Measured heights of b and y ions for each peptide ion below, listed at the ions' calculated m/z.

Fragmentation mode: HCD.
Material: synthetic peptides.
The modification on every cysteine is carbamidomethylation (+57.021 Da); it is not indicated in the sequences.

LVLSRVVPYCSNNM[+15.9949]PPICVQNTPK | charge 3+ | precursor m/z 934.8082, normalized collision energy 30
(147.113,7) = y1, (213.160,8) = b2, (244.166,25) = y2, (345.213,4) = y3, (528.779,6) = y9++
(577.305,57) = y10++, (587.315,9) = y5, (668.445,17) = b6, (751.893,7) = b13++, (767.514,100) = b7
(825.411,11) = b14++, (846.414,16) = y7, (1027.630,11) = b9, (1056.551,23) = y9, (1153.603,78) = y10
(1388.735,6) = b12, (1414.682,6) = y12

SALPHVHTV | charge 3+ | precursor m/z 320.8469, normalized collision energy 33
(110.071,69) = imm H, (118.086,17) = y1, (159.076,27) = b2, (219.134,40) = y2, (272.160,2) = b3
(296.664,25) = y5++, (345.190,35) = y6++, (356.193,100) = y3, (437.251,42) = y8++, (455.261,18) = y4
(506.272,1) = b5, (592.320,31) = y5, (689.373,20) = y6

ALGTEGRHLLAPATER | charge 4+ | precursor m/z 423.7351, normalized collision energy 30
(175.119,17) = y1, (185.128,19) = b2, (242.150,2) = b3, (287.153,65) = y5++, (304.162,7) = y2
(322.672,2) = y6++, (405.209,32) = y3, (411.714,19) = b8++, (468.257,39) = b9++, (476.246,36) = y4
(503.271,6) = y14+++, (524.799,14) = b10++, (560.317,16) = b11++, (573.299,100) = y5, (610.847,10) = y11++
(644.336,31) = y6, (675.368,15) = y12++, (685.363,2) = b7, (725.892,5) = y13++, (754.402,8) = y14++
(757.420,14) = y7, (822.422,13) = b8, (935.506,12) = b9

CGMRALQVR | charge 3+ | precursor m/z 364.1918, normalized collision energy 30
(175.119,45) = y1, (218.059,1) = b2, (253.104,3) = b4++, (274.187,22) = y2, (288.623,1) = b5++
(345.165,4) = b6++, (371.738,13) = y6++, (402.246,36) = y3, (437.258,28) = y7++, (465.769,100) = y8++
(505.201,3) = b4, (515.330,10) = y4, (576.238,4) = b5, (586.367,14) = y5, (689.322,3) = b6